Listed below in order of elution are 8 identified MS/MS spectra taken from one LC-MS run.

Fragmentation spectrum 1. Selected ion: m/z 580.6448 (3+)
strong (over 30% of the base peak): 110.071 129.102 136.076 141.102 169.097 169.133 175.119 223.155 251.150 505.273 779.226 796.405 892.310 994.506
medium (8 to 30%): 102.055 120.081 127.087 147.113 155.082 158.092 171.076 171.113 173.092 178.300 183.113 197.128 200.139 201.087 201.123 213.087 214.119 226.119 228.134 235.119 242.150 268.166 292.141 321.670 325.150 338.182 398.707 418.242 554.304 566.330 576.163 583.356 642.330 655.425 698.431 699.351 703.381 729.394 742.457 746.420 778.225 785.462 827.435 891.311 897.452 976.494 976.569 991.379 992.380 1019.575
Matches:
* KLQVNYPTPGHSVSGR: 99%
Molecular formula: C76H122N24O23; Monoisotopic mass: 1738.9115 Da; Precursor mass error: +0.6 ppm; Matched intensity: 37%; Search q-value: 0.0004; Organism: Scylla paramamosain
Fragment ions:
imm. H 110.07
imm. Y 136.08
y(1)-NH3 158.09
y(1) 175.12
internal-PGH 292.14
y(6)++ 321.67
y(8)++ 398.71
y(4) 418.24
y(5) 505.27
b(5)-NH3 566.33
b(5) 583.36
y(6) 642.33
y(7) 699.35
b(6)-NH3 729.39
b(6) 746.42
y(8) 796.41
y(9) 897.45
y(10)-H2O 976.49
y(10) 994.51

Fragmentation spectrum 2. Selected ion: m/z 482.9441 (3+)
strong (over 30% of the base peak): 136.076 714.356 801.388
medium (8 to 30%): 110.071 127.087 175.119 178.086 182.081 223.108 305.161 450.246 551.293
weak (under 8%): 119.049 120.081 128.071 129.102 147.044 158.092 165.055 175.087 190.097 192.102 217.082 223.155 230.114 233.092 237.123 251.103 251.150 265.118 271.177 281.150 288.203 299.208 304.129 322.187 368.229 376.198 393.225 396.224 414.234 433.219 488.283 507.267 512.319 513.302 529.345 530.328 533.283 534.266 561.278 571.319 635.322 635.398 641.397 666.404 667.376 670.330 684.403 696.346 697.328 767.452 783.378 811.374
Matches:
* HLTNTLTHLQLR: 90%
Molecular formula: C63H107N21O18; Monoisotopic mass: 1445.8103 Da; Precursor mass error: +0.1 ppm; Matched intensity: 10%; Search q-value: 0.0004; Organism: Scylla paramamosain
Fragment ions:
imm. H 110.07
y(1)-NH3 158.09
y(1) 175.12
a(2) 223.16
b(2) 251.15
y(2)-NH3 271.18
y(2) 288.20
y(4)-NH3 512.32
y(4) 529.35
y(5) 666.40
y(6) 767.45

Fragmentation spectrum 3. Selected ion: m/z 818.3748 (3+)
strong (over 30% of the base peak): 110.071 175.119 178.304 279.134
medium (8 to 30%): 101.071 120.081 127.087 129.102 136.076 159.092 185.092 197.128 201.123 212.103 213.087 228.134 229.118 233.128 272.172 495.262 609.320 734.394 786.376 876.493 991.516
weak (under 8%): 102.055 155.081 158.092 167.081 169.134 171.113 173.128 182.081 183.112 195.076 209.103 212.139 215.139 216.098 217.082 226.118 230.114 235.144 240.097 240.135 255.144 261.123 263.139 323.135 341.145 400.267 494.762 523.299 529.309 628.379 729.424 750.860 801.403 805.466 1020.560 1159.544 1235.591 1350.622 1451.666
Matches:
* VEETQQTWTDEDDFTVEKPR: 99%
Molecular formula: C105H157N27O41; Monoisotopic mass: 2452.1030 Da; Precursor mass error: -0.2 ppm; Matched intensity: 26%; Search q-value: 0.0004; Organism: Scylla paramamosain
Fragment ions:
imm. Q 101.07
imm. E 102.06
imm. F 120.08
y(1)-NH3 158.09
imm. W 159.09
y(1) 175.12
a(2) 201.12
b(2) 229.12
y(2)-NH3 255.14
y(2) 272.17
y(3) 400.27
y(4) 529.31
y(5) 628.38
y(6) 729.42
y(7) 876.49
y(8) 991.52
y(10) 1235.59
y(11) 1350.62
y(12) 1451.67

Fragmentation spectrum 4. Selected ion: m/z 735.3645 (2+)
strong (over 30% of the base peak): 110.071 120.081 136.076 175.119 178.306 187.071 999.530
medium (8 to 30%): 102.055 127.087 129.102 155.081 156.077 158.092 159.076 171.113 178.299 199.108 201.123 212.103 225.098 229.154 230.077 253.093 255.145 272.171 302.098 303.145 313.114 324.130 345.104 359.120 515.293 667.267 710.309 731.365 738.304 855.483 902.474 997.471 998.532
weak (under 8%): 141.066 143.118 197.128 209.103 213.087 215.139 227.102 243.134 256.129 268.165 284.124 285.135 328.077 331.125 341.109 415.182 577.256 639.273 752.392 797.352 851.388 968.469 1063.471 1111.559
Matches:
* GDGEIPGLTDGSVPR: 99%
Molecular formula: C61H100N18O24; Monoisotopic mass: 1468.7158 Da; Precursor mass error: -0.9 ppm; Matched intensity: 19%; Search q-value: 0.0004; Organism: Scylla paramamosain
Fragment ions:
imm. E 102.06
y(1)-NH3 158.09
y(1) 175.12
b(3) 230.08
y(2)-NH3 255.15
y(2) 272.17
a(4) 331.13
b(4)-H2O 341.11
b(4) 359.12
y(5) 515.29
y(7) 731.37
y(10) 998.53

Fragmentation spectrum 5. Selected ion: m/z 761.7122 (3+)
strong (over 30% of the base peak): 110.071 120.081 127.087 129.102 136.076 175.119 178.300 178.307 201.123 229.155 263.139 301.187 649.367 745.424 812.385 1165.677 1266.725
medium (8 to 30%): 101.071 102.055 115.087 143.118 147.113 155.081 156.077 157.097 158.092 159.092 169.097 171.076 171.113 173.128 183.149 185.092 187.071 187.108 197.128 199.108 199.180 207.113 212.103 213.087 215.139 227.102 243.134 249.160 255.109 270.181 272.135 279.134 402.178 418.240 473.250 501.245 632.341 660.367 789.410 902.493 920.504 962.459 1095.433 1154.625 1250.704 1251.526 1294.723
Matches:
* (pyro)-QERDEEGREVGILEIEGVSR: 90%
Molecular formula: C94H155N29O37; Monoisotopic mass: 2282.1139 Da; Precursor mass error: +0.4 ppm; Matched intensity: 17%; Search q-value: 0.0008; Organism: Scylla paramamosain
Fragment ions:
imm. Q 101.07
imm. E 102.06
y(1)-NH3 158.09
y(1) 175.12
a(2) 213.09
y(4) 418.24
y(6) 660.37
y(7) 789.41
b(14)++ 812.39
y(8) 902.49
b(9)-NH3 1095.43
b(11)-NH3 1251.53

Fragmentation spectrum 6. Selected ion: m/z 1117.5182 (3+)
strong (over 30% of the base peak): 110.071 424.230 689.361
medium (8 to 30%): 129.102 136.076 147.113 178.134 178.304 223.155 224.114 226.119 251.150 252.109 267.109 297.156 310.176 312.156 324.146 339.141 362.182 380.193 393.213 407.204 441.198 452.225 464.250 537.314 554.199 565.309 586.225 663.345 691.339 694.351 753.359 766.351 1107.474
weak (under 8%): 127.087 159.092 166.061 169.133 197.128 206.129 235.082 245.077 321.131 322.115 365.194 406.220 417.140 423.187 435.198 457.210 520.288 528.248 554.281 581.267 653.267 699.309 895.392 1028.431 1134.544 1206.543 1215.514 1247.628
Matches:
* LSNHLEPVDELHWDDVIHEGFDPQAM(ox)YK: 90%
Molecular formula: C150H216N38O48S; Monoisotopic mass: 3349.5350 Da; Precursor mass error: -0.7 ppm; Matched intensity: 63%; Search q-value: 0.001; Organism: Scylla paramamosain
Fragment ions:
imm. H 110.07
y(1)-H2O 129.10
imm. Y 136.08
y(1) 147.11
imm. W 159.09
b(3)-H2O 297.16
y(2) 310.18
internal-PVD 312.16
internal-SNH-H2O 321.13
internal-SNH 339.14
internal-HLE-H2O 362.18
internal-NHL 365.19
internal-HLE 380.19
y(3)-CH4SO 393.21
internal-WDD 417.14
a(4) 424.23
b(4)-NH3 435.20
internal-EPVD 441.20
b(4) 452.23
y(3) 457.21
y(4)-CH4SO 464.25
y(4) 528.25
a(5) 537.31
internal-HWDD 554.20
internal-PVDEL 554.28
b(5) 565.31
y(6)-CH4SO 689.36
internal-PVDELH 691.34
b(6) 694.35
y(6) 753.36
b(10) 1134.54
b(11) 1247.63

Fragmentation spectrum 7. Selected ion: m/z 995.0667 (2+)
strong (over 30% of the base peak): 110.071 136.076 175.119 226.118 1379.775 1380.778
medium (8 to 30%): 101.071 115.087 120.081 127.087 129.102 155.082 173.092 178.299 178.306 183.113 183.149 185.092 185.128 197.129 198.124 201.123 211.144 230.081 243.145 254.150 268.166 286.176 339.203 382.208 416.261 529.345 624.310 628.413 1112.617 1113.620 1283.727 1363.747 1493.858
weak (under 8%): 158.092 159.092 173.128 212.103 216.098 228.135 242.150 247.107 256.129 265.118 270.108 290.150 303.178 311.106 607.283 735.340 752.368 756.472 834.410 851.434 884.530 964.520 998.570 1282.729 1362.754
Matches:
* ASLPQLPGLNNQQVILQR: 99%
Molecular formula: C87H149N27O26; Monoisotopic mass: 1988.1167 Da; Precursor mass error: +1.1 ppm; Matched intensity: 23%; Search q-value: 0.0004; Organism: Scylla paramamosain
Fragment ions:
imm. Q 101.07
y(1)-NH3 158.09
y(1) 175.12
b(3)-H2O 254.15
y(2) 303.18
y(3) 416.26
y(4) 529.35
y(5) 628.41
y(6) 756.47
y(7) 884.53
y(8) 998.57
y(9) 1112.62
y(9) M+1 1113.62
y(11) 1282.73
y(12)-NH3 1362.75
y(12)-NH3 M+1 1363.75
y(12) 1379.78

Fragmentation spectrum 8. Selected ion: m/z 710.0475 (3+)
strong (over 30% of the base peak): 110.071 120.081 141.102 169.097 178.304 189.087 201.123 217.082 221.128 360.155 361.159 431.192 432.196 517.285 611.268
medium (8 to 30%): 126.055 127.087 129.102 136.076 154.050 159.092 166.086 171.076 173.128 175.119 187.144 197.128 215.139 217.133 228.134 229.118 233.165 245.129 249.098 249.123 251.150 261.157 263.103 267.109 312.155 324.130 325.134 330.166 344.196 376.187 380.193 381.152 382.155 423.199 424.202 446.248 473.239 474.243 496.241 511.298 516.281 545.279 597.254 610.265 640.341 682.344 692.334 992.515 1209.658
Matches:
* SELTFLDLTVQQIEHLNK: 90%
Molecular formula: C95H154N24O31; Monoisotopic mass: 2127.1212 Da; Precursor mass error: -0.2 ppm; Matched intensity: 30%; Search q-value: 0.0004; Organism: Scylla paramamosain
Fragment ions:
imm. H 110.07
imm. F 120.08
y(1)-H2O 129.10
a(2) 189.09
b(2) 217.08
y(2) 261.16
b(3)-H2O 312.16
b(3) 330.17
internal-FLD 376.19
internal-IEH 380.19
y(4) 511.30
y(5) 640.34
y(8)-NH3 992.52
y(10) 1209.66

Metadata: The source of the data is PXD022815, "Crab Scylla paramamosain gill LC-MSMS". organism=Scylla paramamosain. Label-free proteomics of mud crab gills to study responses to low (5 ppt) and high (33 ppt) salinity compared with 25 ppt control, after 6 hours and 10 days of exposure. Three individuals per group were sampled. Cleavage enzyme: trypsin. The instrument in this experiment was Orbitrap Fusion Lumos; ions were fragmented by HCD.